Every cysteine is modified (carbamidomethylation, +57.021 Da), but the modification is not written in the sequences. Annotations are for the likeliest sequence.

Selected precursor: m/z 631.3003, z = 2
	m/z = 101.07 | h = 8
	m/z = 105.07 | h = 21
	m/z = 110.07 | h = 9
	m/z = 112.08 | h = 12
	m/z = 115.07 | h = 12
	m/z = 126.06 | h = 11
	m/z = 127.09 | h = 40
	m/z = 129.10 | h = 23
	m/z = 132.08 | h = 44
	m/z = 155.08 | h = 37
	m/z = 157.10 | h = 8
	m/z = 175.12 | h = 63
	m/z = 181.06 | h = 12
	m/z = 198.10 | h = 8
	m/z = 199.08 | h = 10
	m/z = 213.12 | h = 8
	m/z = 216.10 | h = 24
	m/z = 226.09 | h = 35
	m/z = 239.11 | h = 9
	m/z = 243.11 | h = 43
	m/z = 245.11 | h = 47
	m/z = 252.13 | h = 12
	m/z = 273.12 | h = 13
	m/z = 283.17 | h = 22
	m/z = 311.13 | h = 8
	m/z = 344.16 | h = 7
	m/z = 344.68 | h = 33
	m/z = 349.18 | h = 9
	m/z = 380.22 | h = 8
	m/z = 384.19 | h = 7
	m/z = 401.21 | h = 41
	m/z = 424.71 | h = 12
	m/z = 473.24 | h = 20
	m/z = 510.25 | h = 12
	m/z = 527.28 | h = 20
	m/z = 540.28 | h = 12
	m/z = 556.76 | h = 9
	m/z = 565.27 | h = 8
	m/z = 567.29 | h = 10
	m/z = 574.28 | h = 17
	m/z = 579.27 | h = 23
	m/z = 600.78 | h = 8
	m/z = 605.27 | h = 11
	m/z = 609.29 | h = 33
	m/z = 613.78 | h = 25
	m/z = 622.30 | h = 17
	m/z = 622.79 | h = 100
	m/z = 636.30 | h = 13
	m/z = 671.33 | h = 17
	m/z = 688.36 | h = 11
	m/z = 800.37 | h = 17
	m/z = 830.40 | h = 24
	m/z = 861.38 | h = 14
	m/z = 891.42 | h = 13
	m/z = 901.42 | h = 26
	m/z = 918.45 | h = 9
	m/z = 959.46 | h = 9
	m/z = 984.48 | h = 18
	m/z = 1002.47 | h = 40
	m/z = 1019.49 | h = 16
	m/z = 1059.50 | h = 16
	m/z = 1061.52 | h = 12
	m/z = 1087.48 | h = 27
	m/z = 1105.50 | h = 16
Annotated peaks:
m/z 101.07: imm. Q
m/z 175.12: y1
m/z 243.11: b2
m/z 344.16: b3
m/z 344.68: y5 2+
m/z 384.19: y3-NH3
m/z 401.21: y3
m/z 510.25: y8 2+
m/z 565.27: y9-H2O 2+
m/z 574.28: y9 2+
m/z 622.30: precursor-H2O 2+
m/z 622.79: precursor-NH3 2+
m/z 671.33: y5-NH3
m/z 688.36: y5
m/z 800.37: y6-NH3
m/z 861.38: b7
m/z 901.42: y7-NH3
m/z 918.45: y7
m/z 1002.47: y8-NH3
m/z 1019.49: y8
m/z 1059.50: a9
m/z 1087.48: b9
First choice: NQTTEMRPER
ID confidence: high, 99%
Alternative assignments: nothing close
Share of listed intensity explained: 43%
Backbone bonds with an ion: 6 of 9
Taxon: Homo sapiens
Measured neutral mass: 1260.586 Da
Order not shown by the fragments: T4-E5, M6-R7, P8-E9

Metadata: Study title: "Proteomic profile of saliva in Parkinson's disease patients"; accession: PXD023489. Source species: Homo sapiens. Sample details: material: saliva. Peptides were generated by digestion with trypsin. What were the spectra measured on? Q Exactive.